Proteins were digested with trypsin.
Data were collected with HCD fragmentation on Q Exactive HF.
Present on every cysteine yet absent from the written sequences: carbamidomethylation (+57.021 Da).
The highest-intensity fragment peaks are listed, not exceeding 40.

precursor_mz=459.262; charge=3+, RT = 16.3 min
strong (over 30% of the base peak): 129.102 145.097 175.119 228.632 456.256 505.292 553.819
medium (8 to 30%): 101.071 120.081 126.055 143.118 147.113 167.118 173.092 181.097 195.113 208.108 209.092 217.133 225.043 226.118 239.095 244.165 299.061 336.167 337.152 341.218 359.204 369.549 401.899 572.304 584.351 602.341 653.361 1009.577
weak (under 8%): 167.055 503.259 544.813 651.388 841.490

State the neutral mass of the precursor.
1374.764 Da, found by subtracting 1.00728 from the m/z and multiplying the difference by 3.

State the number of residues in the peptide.
14 residues in total.

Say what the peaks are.
y1 +R (175.119) | y3 +PS (359.204) | y4 +P (456.256) | y4++ (228.632) | y5 +K (584.351) | y8 +GTV (841.490) | y10 +PA (1009.577) | y10++ (505.292) | y11++ +P (553.819) | y11+++ (369.549) | y12++ +P (602.341) | y12+++ (401.899) | b2 +TA (173.092) | y11-H2O++ (544.813) | a2 (145.097) | internal PP-CO (167.118) | internal PP (195.113) | internal PAG (226.118)

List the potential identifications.
TAPPPAGTVKPPSR, probability 99%